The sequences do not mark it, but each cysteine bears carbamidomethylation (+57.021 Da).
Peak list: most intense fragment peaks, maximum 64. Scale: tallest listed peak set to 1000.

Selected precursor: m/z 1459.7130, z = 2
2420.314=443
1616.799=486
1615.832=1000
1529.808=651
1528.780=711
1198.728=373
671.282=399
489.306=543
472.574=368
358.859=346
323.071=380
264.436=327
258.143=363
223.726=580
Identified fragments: {"y14": 1615.832, "y13": 1528.780, "y4": 489.306, "b6-H2O": 671.282, "y2-NH3": 258.143}
Ranked matches:
1) GFTYGYSDLWLSPETRQEIADTIQK (60%)
Observed mass: 2917.411 Da

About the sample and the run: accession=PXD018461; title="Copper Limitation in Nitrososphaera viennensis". The specimen is from Nitrososphaera viennensis EN76. Recorded for this sample: strain: EN76; material: cells; treatment: copper limitation (TETA chelator); time: 13 days; extract: TRIzol protein extract. Protein cleavage by trypsin. The spectra were recorded on Q Exactive Plus. Fragment m/z values are singly charged equivalents where a charge could be assigned, and as recorded otherwise.